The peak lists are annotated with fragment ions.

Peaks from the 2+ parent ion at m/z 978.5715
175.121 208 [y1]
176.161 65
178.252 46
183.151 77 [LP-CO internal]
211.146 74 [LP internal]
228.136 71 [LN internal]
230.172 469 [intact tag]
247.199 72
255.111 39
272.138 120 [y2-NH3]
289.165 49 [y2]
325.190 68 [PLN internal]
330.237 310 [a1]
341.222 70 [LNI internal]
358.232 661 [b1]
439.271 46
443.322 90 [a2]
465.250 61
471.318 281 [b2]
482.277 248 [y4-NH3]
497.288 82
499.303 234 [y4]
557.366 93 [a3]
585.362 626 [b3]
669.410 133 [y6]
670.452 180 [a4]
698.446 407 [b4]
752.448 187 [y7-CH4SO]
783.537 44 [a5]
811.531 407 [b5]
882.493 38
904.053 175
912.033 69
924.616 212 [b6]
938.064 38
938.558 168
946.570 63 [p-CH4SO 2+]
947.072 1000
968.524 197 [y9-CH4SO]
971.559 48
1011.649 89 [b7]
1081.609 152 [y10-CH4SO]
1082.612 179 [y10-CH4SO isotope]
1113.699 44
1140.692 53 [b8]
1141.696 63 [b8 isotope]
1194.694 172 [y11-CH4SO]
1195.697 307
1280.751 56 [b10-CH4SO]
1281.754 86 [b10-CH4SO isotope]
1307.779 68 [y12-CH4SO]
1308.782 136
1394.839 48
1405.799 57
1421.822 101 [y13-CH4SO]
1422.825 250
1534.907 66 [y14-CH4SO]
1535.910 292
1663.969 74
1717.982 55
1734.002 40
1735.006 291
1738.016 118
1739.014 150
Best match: (tmt)-QLNILISEM(ox)GLPLNR
Confidence: near certain, 99%
Theoretical neutral mass: 1955.1077 Da; Precursor mass error: +10.6 ppm; Bond coverage: 12 of 14; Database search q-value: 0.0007; Source protein: CO dehydrogenase/acetyl-CoA synthase delta subunit, TIM barrel (Dhaf_2793, B8FX98); Taxon: Desulfitobacterium hafniense; Measured neutral mass: 1955.128 Da

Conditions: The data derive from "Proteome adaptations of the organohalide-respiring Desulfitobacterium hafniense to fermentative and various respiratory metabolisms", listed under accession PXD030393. Sampled organism(s): Desulfitobacterium hafniense DCB-2. Sample conditions: strain: DCB-2; material: cells; extract: OFF-Gel peptide fraction; fraction: 07. Protease used: trypsin. Instrument and fragmentation method: Orbitrap Fusion Lumos, HCD.